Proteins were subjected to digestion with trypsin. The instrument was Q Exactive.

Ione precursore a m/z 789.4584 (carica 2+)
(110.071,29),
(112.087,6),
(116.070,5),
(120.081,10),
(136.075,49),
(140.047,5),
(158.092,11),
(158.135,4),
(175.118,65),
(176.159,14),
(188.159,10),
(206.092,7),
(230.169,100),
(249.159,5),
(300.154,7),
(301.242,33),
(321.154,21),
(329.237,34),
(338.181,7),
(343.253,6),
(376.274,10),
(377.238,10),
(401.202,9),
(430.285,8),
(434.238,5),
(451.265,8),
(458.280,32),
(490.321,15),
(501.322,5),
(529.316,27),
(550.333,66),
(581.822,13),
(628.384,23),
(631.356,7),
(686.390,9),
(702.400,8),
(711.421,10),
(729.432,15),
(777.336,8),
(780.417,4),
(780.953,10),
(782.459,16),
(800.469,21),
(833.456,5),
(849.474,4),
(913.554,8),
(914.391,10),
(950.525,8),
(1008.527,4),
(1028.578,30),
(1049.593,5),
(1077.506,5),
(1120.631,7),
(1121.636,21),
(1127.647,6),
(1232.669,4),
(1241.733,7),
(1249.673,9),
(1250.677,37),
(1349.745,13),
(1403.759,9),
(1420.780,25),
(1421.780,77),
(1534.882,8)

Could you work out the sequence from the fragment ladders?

Neutral mass 1576.902 Da (precursor m/z 789.4584, 2+).

y fragments, read from the C-terminus, starting with one water and one proton (19.018):
y1 175.118: +156.100 = R
y2 338.181: +163.063 = Y
y3 451.265: +113.084 = L/I
y4 550.333: +99.068 = V
y? 849.474: +299.141 = residues left unassigned
y? 950.525: +101.051 = T
y? 1049.593: +99.068 = V
y? 1120.631: +71.038 = A
y? 1249.673: +129.042 = E
Remainder from the last y ion to MH+: 328.24 = V with the terminal +229.16

b ions read from the N-terminal end; the starting point is a proton (1.007):
b1 329.237: +328.230 = V with the terminal +229.16
b2 458.280: +129.043 = E
b3 529.316: +71.036 = A
b4 628.384: +99.068 = V
b5 729.432: +101.048 = T
b6 800.469: +71.037 = A
b7 913.554: +113.085 = L/I
b8 1028.578: +115.024 = D
b9 1127.647: +99.069 = V
End of the b ladder to MH+ - H2O: 432.25 = residues left unassigned

Peptide match (+229.16)-VEAVTALDVLYR; calc. mass 1576.903 Da. The masses do not tell L from I, so that choice is not read from the ladders.

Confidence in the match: 99%
Peak labels: 230.17: cleaved tag, 550.33: y4, 175.12: y1, 136.08: imm(Y), 329.24: b1, 301.24: a1, 458.28: b2, 1028.58: b8, 529.32: b3, 628.38: b4, 321.15: y2-NH3, 800.47: b6, 782.46: b6-H2O, 729.43: b5, 158.09: y1-NH3, 711.42: b5-H2O, 1249.67: y11, 401.20: internal EAVT, 950.53: y8, 430.29: a2, 913.55: b7, 451.27: y3, 338.18: y2, 1120.63: y10, 300.15: internal EAV, 112.09: imm(R-NH3), 1127.65: b9, 501.32: a3, 434.24: y3-NH3, 1049.59: y9, 849.47: y7